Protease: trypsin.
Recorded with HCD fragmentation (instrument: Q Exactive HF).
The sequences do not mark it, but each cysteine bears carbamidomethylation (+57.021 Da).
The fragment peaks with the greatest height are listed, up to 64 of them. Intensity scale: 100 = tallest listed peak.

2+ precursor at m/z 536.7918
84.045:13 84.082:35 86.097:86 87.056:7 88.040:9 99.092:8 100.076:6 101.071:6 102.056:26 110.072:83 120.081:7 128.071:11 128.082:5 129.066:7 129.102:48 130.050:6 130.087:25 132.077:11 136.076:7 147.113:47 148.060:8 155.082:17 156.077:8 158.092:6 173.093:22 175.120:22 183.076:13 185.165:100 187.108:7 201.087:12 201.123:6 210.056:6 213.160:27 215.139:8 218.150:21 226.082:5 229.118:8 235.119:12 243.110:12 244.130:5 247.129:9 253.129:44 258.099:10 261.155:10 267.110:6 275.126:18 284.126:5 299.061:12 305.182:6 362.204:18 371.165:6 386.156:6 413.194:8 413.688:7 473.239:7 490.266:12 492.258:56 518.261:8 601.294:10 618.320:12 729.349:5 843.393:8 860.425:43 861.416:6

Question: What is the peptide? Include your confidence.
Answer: LVNQQQGSAK
Confidence: 99%
Not ruled out: none in contention

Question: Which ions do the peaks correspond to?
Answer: a(2) at 185.165; immonium L/I at 86.097; y(1)-H2O at 129.102; y(1) at 147.113; y(8) at 860.425; immonium K-NH3 at 84.082; b(2) at 213.160; y(1)-NH3 at 130.087; y(2) at 218.150; y(4) at 362.204; immonium Q-NH3 at 84.045; y(6) at 618.320; y(5) at 490.266; y(6)-NH3 at 601.294; y(8)-NH3 at 843.393; immonium N at 87.056; y(5)-NH3 at 473.239; y(2)-NH3 at 201.123; int NQQ at 371.165; y(3) at 305.182; immonium Q at 101.071; y(7)-NH3 at 729.349

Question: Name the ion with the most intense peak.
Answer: The m/z 185.165 peak is a(2), meaning the first 2 residues (LV), charge 1+, minus CO.